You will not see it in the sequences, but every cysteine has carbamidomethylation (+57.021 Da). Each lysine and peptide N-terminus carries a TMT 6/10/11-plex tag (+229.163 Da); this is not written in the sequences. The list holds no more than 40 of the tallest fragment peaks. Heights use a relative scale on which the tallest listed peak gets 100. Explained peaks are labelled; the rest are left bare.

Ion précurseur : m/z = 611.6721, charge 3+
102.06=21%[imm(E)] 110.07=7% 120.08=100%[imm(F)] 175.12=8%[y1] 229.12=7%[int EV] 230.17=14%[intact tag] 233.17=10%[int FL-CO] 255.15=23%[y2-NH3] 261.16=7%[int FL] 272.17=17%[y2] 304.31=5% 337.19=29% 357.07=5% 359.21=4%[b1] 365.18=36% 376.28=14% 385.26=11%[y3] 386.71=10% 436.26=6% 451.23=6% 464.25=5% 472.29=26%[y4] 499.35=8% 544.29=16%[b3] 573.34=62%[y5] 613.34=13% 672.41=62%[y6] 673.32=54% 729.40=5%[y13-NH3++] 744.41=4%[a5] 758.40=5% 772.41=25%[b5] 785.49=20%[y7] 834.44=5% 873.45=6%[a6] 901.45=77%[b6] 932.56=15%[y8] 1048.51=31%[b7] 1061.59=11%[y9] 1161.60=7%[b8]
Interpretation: EGQEVEFLVTSLPR
Posterior probability: 0.99
Competing matches: none
Molecular formula: C79[13C]4H134N19[15N]O26
Monoisotopic mass: 1831.9883 Da
Precursor error: +3.4 ppm
Share of listed intensity explained: 74%
Protein match: Laminin subunit beta-2 (Lamb2, P15800)
Residues: 607-620
Organism: Rattus norvegicus

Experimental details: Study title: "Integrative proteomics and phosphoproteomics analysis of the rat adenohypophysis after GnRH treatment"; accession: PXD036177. The sample was prepared from Rattus norvegicus. Conditions of this sample: material: adenohypophysis; multiplexed conditions: negative control and GnRH (gonadorelin) treated. Digestion was done with trypsin. MS instrument: Q Exactive HF | fragmentation: HCD.